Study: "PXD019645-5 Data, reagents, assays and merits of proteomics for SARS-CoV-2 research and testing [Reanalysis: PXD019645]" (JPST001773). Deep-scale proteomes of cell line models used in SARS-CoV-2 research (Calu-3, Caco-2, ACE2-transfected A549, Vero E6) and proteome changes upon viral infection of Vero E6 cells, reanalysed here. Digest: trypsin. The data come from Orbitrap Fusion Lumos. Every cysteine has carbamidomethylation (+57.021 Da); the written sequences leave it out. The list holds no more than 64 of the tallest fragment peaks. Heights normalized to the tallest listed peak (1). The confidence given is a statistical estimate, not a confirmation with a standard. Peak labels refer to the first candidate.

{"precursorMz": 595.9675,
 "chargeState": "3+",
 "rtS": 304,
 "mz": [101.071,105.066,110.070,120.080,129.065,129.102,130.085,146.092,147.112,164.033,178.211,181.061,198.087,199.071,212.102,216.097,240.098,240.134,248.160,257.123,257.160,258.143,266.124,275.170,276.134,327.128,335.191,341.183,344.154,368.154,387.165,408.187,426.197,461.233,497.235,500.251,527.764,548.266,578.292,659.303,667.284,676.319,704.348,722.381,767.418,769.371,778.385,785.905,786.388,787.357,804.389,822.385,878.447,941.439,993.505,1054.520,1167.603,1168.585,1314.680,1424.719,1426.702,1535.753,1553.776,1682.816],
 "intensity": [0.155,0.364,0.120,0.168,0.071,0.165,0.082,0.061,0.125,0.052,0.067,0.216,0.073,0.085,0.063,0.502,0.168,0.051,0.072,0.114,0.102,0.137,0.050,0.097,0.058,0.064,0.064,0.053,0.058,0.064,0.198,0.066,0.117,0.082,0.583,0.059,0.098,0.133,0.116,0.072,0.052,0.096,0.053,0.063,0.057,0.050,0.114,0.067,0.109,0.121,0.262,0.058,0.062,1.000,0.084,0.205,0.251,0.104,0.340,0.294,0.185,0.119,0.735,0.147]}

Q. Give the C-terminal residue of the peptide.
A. K, that is, lysine.

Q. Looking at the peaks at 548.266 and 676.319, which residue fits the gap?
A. Peak-to-peak difference 128.053; matches glutamine (Q), residue mass 128.059.

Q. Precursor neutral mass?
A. The value is 1784.881 Da, the product of (m/z − 1.00728) and 3.

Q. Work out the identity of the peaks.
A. 147.112 [y1]; 275.170 [y2]; 461.233 [y4]; 548.266 [y5]; 676.319 [y6]; 804.389 [y7]; 941.439 [y8]; 1054.520 [y9]; 527.764 [y9^2]; 1167.603 [y10]; 1314.680 [y11]; 785.905 [y13^2]; 216.097 [b2]; 344.154 [b3]; 129.102 [y1-H2O]; 130.085 [y1-NH3]; 257.160 [y2-H2O]; 258.143 [y2-NH3]; 266.124 [y5-NH3^2]; 659.303 [y6-NH3]; 787.357 [y7-NH3]; 1424.719 [y12-H2O]; 1553.776 [y13-NH3]; 198.087 [b2-H2O]; 199.071 [b2-NH3]; 327.128 [b3-NH3]; 257.123 [int. QQ]; 276.134 [int. QF]; 101.071 [Q immonium]; 110.070 [H immonium]; 120.080 [F immonium]

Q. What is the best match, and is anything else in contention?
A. SQQQFLIHQQSGEQK 99%

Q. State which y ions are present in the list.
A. y1, y2, y4, y5, y6, y7, y8, y9, y10, y11 and y13.

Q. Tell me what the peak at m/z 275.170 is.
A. The annotation at m/z 275.170 is y2, which stands for the last 2 residues (QK), charge 1+.

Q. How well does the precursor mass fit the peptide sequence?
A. We calculate m/z 595.9675, so the error is +0.1 ppm.